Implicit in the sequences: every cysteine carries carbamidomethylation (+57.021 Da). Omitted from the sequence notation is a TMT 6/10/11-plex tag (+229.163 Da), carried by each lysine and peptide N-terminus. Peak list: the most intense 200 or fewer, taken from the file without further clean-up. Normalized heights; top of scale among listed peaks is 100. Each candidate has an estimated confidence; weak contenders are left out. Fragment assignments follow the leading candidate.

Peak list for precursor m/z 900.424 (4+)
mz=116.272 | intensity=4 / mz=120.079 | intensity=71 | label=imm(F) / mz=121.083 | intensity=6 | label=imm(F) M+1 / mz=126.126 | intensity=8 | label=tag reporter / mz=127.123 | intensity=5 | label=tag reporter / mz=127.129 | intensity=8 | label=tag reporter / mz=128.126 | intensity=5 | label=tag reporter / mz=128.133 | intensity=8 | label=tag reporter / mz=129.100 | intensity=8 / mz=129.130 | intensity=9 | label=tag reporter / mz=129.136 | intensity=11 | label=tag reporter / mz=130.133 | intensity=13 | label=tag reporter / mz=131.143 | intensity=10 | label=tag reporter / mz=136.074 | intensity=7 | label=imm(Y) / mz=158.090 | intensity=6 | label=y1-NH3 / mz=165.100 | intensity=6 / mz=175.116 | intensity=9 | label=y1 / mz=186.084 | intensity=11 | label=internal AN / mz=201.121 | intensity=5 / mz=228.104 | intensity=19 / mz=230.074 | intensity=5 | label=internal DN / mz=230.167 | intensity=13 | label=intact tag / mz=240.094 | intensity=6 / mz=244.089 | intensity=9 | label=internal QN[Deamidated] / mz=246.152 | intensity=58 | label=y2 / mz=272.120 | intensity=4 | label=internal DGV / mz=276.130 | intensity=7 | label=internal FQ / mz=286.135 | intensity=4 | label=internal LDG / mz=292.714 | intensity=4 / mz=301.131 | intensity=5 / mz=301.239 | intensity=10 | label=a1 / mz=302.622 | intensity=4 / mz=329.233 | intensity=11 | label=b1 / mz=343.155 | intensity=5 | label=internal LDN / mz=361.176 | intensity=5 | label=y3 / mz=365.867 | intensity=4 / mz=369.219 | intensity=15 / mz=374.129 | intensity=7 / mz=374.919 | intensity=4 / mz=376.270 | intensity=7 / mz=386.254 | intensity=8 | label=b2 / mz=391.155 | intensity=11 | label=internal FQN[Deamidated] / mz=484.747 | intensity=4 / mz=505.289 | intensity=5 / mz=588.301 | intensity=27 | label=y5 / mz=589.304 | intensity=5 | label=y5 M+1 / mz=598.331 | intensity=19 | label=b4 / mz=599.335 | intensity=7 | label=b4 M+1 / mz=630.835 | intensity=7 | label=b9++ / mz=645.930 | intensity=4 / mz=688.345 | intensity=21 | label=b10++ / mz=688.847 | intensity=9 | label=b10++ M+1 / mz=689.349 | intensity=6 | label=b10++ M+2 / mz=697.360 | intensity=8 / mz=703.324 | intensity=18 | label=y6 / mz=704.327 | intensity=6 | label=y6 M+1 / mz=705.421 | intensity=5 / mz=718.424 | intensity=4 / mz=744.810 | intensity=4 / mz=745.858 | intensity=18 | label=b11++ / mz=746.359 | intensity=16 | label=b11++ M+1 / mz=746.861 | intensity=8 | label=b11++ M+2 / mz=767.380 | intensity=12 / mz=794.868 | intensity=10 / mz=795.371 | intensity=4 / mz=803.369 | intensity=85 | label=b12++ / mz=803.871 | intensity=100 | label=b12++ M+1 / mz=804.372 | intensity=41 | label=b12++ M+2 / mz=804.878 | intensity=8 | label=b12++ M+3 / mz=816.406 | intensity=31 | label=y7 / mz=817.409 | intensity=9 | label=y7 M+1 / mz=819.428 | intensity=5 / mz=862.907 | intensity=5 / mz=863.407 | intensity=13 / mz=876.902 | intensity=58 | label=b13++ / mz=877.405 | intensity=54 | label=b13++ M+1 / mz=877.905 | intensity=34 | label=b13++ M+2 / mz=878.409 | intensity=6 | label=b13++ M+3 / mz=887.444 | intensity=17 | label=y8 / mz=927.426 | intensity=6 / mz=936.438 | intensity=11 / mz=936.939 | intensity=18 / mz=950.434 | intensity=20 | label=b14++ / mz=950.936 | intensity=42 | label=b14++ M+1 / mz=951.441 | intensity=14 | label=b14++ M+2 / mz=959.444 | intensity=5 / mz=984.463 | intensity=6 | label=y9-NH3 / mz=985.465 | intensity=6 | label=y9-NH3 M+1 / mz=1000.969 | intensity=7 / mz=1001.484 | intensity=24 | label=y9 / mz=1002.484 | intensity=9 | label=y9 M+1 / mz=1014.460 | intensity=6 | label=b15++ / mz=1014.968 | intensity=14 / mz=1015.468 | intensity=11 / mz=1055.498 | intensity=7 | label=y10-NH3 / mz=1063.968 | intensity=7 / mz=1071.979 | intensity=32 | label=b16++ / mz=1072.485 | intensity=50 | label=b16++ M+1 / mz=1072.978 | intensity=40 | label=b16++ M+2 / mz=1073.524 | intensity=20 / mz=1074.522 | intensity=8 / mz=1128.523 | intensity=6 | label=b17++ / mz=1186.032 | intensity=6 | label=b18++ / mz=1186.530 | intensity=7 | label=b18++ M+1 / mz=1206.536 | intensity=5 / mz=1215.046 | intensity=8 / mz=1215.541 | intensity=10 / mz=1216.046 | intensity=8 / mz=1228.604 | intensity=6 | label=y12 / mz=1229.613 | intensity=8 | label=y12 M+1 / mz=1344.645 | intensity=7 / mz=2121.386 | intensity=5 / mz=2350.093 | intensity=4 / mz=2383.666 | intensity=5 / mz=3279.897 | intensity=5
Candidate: VGPDTERIYDDDFFQN[Deamidated]LDGVANALDNIDAR - 80%; else VGPDTERIYDDDFFQ[Deamidated]NLDGVANALDNIDAR - 15%
Neutral mass: 3597.667 Da

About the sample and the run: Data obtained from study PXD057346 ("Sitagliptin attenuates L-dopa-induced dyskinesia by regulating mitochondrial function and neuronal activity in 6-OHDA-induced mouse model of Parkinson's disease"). Origin (species): Mus musculus. Recorded for this sample: run type: fraction series; material: striatum; mixed conditions: vehicle + L-dopa and sitagliptin + L-dopa; fraction: fraction 09. Digestion of the proteins employed trypsin. Acquired on Orbitrap Exploris 240 with HCD.